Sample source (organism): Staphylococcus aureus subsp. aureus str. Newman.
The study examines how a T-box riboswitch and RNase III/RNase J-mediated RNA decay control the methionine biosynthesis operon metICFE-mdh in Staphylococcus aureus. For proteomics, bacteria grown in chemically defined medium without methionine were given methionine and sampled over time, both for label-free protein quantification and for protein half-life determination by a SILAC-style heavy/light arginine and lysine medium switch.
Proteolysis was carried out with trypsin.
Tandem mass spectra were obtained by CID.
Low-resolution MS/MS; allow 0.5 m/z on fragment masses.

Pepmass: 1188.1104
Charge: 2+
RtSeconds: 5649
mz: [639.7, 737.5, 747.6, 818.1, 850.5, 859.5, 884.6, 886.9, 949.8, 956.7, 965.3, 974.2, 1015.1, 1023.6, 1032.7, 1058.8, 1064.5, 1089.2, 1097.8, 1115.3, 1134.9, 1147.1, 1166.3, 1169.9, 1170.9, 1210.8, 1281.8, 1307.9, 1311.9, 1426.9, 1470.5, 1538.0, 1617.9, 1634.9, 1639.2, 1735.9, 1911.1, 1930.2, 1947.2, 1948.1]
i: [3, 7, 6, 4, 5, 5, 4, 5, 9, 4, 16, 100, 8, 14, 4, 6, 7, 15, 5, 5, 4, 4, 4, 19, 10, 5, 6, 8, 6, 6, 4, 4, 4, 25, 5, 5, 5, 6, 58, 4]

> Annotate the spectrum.
737.5 y6; 850.5 y7 +I; 949.8 y8 +V; 1064.5 y9 +D; 1307.9 y11 +KD; 1538.0 y13 +TE; 1634.9 y14 +P; 818.1 y14^2; 1735.9 y15 +T; 1947.2 y17 +PN; 974.2 y17^2; 1023.6 y18^2 +V; 1089.2 y19^2 +M; 1311.9 b12; 1426.9 b13 +D; 1639.2 b15 +VI; 1058.8 b19^2; 1115.3 b20^2 +L; 1617.9 y14-17; 1930.2 y17-17; 965.3 y17-18^2; 1948.1 y17 isotope

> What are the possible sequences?
1) VVMVPNTPTEKDDVIAENYLK	0.99